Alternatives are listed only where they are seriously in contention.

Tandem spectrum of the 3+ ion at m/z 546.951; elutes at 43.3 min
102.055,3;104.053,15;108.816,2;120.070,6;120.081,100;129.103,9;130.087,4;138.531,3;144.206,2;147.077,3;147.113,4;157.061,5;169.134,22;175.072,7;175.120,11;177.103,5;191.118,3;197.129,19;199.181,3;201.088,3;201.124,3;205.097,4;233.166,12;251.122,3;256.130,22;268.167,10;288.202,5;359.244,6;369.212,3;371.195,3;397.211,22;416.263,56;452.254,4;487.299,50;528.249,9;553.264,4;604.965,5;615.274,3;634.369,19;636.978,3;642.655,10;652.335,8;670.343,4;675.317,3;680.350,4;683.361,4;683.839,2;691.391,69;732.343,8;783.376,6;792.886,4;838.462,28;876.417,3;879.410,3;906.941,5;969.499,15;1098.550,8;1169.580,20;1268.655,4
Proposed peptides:
1. SSVPVAEMFGFAGAIR (0.99)
PTMs: none | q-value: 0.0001 | Species: Methanococcus maripaludis | Precursor neutral mass: 1637.831 Da | Order taken from the database: none
Ion assignments:
175.12  y1
288.20  y2
359.24  y3
416.26  y4
487.30  y5
634.37  y6
691.39  y7
838.46  y8
969.50  y9
1098.55  y10
1169.58  y11
1268.66  y12
683.36  y13^2+
175.07  b2
371.20  b4
670.34  b7
157.06  b2-H2O
256.13  b3-H2O
452.25  b5-H2O
652.34  b7-H2O
783.38  b8-H2O
147.08  a2
169.13  internal VP-CO
177.10  internal FG-CO
197.13  internal VP
201.09  internal AE
205.10  internal FG
268.17  internal PVA
397.21  internal PVAE
528.25  internal PVAEM
675.32  internal PVAEMF
102.06  Imm-E
104.05  Imm-M
120.08  Imm-F

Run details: The study covers Nitratidesulfovibrio vulgaris str. Hildenborough and Methanococcus maripaludis S2. Conditions of this sample: treatment: monoculture; material: whole cells; medium: CCMA medium, anaerobic, 37 °C; time: stationary phase. Cleavage enzyme: trypsin. Setup: Orbitrap Exploris 480, HCD.